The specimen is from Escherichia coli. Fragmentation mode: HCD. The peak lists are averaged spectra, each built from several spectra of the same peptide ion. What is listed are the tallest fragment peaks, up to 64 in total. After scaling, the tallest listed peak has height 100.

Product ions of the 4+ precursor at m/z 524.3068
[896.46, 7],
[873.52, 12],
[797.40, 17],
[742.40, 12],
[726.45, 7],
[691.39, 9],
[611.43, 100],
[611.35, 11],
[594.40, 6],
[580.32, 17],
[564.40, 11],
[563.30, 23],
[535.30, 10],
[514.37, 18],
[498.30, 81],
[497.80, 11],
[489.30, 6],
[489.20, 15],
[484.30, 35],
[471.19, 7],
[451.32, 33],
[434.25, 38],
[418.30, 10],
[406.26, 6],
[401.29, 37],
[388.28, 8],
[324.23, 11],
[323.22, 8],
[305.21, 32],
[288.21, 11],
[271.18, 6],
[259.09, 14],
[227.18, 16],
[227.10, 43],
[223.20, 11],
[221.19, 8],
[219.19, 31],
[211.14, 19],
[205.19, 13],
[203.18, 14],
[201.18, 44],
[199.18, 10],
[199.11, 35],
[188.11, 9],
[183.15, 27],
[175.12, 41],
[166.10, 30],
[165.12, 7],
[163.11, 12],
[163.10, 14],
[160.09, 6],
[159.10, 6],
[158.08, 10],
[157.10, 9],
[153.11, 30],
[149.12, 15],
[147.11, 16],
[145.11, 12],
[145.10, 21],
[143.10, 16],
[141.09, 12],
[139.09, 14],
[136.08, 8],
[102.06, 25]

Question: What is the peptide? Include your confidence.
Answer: (itraq8)-EEK(itraq8)PEFDPILLR
How sure: 99%

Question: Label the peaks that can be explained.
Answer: 102.06: immonium E, 175.12: y_1, 271.18: y_2-NH3, 288.21: y_2, 305.21: intact tag, 324.23: int. PIL, 401.29: y_3, 406.26: a_1, 434.25: b_1, 489.20: int. PEFD, 489.30: b_3-H2O++, 498.30: b_3++, 514.37: y_4, 535.30: a_2, 563.30: b_2, 594.40: y_5-NH3, 611.35: b_5++, 611.43: y_5, 726.45: y_6, 742.40: b_7++, 873.52: y_7